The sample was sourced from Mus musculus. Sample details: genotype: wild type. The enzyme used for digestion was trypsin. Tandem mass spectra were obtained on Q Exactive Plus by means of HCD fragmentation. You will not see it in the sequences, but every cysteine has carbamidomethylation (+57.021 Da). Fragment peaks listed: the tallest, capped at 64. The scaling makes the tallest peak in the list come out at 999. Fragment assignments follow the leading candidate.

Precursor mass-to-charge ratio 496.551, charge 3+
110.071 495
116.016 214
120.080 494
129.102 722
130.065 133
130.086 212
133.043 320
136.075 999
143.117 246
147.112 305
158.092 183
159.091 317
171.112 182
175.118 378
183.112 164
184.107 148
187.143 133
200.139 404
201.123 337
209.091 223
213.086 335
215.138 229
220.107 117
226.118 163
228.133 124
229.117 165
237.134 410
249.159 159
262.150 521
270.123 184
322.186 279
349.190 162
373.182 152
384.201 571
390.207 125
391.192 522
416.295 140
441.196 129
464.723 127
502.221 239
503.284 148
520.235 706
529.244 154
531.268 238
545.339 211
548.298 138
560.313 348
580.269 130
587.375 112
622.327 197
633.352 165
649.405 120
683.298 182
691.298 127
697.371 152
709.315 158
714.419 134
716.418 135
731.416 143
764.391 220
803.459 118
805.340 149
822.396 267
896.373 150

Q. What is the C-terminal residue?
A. The residue is arginine (R).

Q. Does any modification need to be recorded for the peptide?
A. No, none.

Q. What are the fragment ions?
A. 175.118 is y1; 262.150 is y2; 391.192 is y3; 520.235 is y4; 683.298 is y5; 237.134 is b2; 384.201 is b3; 531.268 is b4; 691.298 is b5; 805.340 is b6; 158.092 is y1-17; 373.182 is y3-18; 502.221 is y4-18; 110.071 is immonium H; 120.080 is immonium F; 133.043 is immonium C(cam); 136.075 is immonium Y

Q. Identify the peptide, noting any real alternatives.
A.
- VHFFCNYEESR: 99%

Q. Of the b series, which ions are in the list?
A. b2, b3, b4, b5 and b6.

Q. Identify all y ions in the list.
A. y1, y2, y3, y4 and y5.

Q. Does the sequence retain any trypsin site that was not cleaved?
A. No missed cleavages.

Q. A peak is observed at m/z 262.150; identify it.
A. The m/z 262.150 peak is y2, meaning the last 2 residues (SR), charge 1+.